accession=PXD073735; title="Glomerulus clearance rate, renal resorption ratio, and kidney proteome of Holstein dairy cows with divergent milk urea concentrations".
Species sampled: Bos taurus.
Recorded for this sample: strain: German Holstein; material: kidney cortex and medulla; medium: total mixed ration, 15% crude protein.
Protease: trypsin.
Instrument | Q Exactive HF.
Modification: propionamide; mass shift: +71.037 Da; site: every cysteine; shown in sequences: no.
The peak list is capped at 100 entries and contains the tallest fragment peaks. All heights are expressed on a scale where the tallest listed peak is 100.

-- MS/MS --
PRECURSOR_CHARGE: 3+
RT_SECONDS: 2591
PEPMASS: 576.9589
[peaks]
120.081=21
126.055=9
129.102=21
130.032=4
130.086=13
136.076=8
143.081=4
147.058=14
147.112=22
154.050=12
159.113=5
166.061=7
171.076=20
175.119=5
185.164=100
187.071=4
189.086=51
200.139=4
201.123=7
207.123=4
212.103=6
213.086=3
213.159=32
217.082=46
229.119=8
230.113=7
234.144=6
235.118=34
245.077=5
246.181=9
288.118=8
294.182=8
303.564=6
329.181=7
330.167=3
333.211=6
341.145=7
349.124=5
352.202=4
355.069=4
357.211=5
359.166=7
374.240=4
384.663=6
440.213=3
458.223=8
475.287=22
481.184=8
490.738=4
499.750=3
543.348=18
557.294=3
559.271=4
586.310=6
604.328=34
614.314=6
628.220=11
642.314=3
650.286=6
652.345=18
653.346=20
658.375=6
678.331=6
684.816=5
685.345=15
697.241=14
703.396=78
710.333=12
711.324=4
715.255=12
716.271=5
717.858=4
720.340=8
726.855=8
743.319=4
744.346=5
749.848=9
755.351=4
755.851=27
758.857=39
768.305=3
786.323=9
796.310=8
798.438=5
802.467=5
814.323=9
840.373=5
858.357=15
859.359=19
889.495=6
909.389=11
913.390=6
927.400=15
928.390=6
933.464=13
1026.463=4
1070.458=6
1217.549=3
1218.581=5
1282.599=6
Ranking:
1) LVPHMDM(ox)SVVETQVK (leaning)
2) LVPHM(ox)DMSVVETQVK (doubtful)
The doubt is over which residue is modified.
Protein's organism: Bos taurus
Precursor neutral mass: 1727.855 Da
Peak annotations (first sequence): 129.102 y1-18, 130.086 y1-17, 147.112 y1, 185.164 a2, 213.159 b2, 246.181 y2, 330.167 int(VET), 352.202 y6^2, 357.211 y3-17, 374.240 y3, 458.223 int(VETQ), 475.287 y4, 481.184 int(PHMD), 604.328 y5, 628.220 int(PHMDM(ox)), 678.331 y12-64^2, 703.396 y6, 710.333 y12^2, 715.255 int(PHMDM(ox)S), 726.855 y13-64^2, 749.848 y13-18^2, 758.857 y13^2, 802.467 y7, 840.373 b7, 889.495 y8, 909.389 b8-18, 927.400 b8, 1026.463 b9, 1282.599 y11
Likely interfering peptide: AKEVGEALCTDPLVSK, charge 3, m/z 577.64; its peaks: 200.139 b2, 234.144 y2, 329.181 b3, 333.211 y3, 543.348 y5, 614.314 b6, 658.375 y6, 798.438 b8, 933.464 y8